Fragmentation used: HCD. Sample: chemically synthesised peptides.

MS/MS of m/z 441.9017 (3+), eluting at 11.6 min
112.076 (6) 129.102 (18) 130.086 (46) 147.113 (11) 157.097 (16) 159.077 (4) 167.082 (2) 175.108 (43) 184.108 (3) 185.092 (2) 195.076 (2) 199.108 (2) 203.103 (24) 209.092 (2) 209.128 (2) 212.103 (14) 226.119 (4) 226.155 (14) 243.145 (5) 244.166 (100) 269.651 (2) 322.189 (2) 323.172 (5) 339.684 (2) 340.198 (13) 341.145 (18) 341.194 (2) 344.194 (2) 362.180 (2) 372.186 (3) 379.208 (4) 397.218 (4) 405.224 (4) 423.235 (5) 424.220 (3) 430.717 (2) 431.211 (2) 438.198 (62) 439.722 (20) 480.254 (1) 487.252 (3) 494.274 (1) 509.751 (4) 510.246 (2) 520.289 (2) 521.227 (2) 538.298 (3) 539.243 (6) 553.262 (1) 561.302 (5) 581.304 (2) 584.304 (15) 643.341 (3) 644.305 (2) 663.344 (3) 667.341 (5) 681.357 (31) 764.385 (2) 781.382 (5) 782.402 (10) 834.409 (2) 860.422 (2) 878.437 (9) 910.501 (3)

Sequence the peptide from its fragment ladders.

A neutral mass of 1322.683 Da follows from the precursor at m/z 441.9017 with charge 3+.

The y series is read from the C-terminus and starts from water plus a proton (19.018):
y1 147.113: +128.095 = K
y2 244.166: +97.053 = P
y 487.252: +243.086 = perhaps D + Q, or E + N, or G + W (order unknown)
y 584.304: +97.052 = P
y 681.357: +97.053 = P
y 782.402: +101.045 = T
y 910.501: +128.099 = K
From the final y ion to the whole peptide (MH+): 413.19 = a gap of unknown composition

Take a proton (1.007) as the start and read the b series from the N-terminus:
b2 203.103: +202.096 = perhaps A + M, or T + T (order unknown)
b 643.341: +440.238 = a gap of unknown composition

Joining the ladders at b 203.103 and y 910.501: 211.09 = perhaps N + P (order unknown)

From these steps alone: [gap 202.096][gap 211.09]KTPP[gap 243.086]PK.

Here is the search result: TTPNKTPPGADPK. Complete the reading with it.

202.096: TT, 202.095 by calculation
211.09: PN, 211.096 by calculation
243.086: GAD, 243.086 by calculation
Peptide mass: 1322.683 Da (calculated).

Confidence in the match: 0.99
Fragment matches:
mz,ion
147.113,y1+
244.166,y2+
487.252,y5+
584.304,y6+
681.357,y7+
782.402,y8+
910.501,y9+
561.302,y11++
203.103,b2+
643.341,b6+
129.102,y1-H2O+
130.086,y1-NH3+
226.155,y2-H2O+
663.344,y7-H2O+
185.092,b2-H2O+
175.108,a2+
184.108,internal PN-CO
199.108,internal TP
212.103,internal PN
226.119,internal PGA
243.145,internal NK
323.172,internal PPGA
340.198,internal PNK
341.145,internal PGAD
344.194,internal NKT
438.198,internal PPGAD
538.298,internal PNKTP